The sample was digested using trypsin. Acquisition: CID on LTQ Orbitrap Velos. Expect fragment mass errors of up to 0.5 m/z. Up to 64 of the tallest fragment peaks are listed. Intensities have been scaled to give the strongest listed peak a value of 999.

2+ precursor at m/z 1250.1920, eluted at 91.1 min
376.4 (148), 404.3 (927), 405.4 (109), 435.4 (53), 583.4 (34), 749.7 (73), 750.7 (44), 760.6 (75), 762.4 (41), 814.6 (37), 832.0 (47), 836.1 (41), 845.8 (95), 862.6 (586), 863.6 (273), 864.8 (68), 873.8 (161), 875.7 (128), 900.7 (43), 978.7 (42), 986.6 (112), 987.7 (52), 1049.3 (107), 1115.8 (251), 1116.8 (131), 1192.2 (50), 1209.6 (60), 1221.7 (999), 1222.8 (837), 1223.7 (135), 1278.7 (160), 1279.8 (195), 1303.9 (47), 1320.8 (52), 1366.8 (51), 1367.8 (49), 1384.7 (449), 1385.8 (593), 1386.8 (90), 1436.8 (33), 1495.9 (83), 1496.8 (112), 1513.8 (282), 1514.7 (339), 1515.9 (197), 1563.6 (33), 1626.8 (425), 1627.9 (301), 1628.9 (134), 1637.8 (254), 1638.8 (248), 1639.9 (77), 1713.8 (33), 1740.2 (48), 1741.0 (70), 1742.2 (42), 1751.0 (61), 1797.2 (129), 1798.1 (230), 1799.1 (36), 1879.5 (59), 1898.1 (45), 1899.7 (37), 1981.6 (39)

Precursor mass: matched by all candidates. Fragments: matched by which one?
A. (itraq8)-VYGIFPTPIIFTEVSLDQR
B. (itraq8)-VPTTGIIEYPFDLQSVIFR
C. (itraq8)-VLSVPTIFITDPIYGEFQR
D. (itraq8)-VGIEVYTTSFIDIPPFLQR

It's B: (itraq8)-VPTTGIIEYPFDLQSVIFR. Matched b and y ions by option: 2 for A, 19 for B, 2 for C and 3 for D.

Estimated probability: 0.99
Marked peaks:
y10 1221.7
b1 404.3
y10 M+1 1222.8
y7 862.6
y11 1384.7
y13 1626.8
y13 M+1 1627.9
y12 1513.8
y7 M+1 863.6
b12 1637.8
b8 1115.8
b12 M+1 1638.8
b9 1278.7
a1 376.4
b8 M+1 1116.8
y15 1797.2
b7 986.6
y12-17 1496.8
b1 M+1 405.4
y12-18 1495.9
b5 760.6
b13 1751.0
y3 435.4
b7 M+1 987.7
y11-18 1366.8
y16 1898.1